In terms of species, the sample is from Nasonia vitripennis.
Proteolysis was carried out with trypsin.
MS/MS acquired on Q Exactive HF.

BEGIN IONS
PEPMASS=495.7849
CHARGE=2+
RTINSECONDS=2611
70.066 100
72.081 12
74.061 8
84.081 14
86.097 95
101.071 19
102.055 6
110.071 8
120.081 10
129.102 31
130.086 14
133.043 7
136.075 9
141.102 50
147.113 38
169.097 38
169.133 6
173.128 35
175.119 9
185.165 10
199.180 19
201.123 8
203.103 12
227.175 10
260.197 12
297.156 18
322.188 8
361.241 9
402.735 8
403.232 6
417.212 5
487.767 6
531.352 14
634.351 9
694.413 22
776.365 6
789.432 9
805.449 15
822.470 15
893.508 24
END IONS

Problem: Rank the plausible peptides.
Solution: PAQYGLTLK (prob. 0.99)

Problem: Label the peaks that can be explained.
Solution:
| m/z | ion |
|---|---|
| 147.113 | y1 |
| 260.197 | y2 |
| 361.241 | y3 |
| 531.352 | y5 |
| 694.413 | y6 |
| 822.470 | y7 |
| 893.508 | y8 |
| 169.097 | b2 |
| 297.156 | b3 |
| 129.102 | y1-H2O |
| 130.086 | y1-NH3 |
| 805.449 | y7-NH3 |
| 402.735 | y7-H2O^2+ |
| 141.102 | a2 |
| 70.066 | imm(P) |
| 74.061 | imm(T) |
| 84.081 | imm(K-NH3) |
| 86.097 | imm(L/I) |
| 101.071 | imm(Q) |
| 136.075 | imm(Y) |